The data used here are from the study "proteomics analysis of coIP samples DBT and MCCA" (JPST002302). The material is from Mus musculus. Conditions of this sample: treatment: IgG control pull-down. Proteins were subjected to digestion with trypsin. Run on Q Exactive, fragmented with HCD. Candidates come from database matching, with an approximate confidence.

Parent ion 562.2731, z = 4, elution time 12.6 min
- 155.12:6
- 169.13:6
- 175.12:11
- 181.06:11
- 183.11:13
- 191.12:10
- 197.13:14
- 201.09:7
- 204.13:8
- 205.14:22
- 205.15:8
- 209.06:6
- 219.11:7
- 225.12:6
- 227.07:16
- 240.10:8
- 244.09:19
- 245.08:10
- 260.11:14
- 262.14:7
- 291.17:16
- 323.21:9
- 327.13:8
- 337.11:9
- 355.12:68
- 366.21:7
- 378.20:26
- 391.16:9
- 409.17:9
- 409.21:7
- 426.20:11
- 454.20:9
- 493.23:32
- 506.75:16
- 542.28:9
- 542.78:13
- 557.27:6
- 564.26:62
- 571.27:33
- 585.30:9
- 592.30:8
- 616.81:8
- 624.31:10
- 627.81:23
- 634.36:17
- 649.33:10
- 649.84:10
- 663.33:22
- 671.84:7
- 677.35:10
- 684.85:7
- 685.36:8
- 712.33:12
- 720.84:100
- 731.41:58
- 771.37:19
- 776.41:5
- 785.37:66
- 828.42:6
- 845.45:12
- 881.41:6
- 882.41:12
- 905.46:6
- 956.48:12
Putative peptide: RQAQQERDELADEIAN[+0.9840]SSGK
Assignment confidence: 0.99
Modified residues: deamidation on N16
Chemical formula: C89H148N30O38
Precursor mass error: +2.8 ppm
Explained intensity: 44%
Source protein: Myosin-9 (Myh9, Q8VDD5)
Interpreted peaks: 204.13: y2, 227.07: internal-DE-H2O, 245.08: internal-DE, 291.17: y3, 378.20: y4, 493.23: y5, 506.75: b8^2, 564.26: y6, 571.27: b9^2, 627.81: b10^2, 663.33: b11^2, 677.35: y7, 712.33: b12-NH3^2, 720.84: b12^2, 785.37: b13^2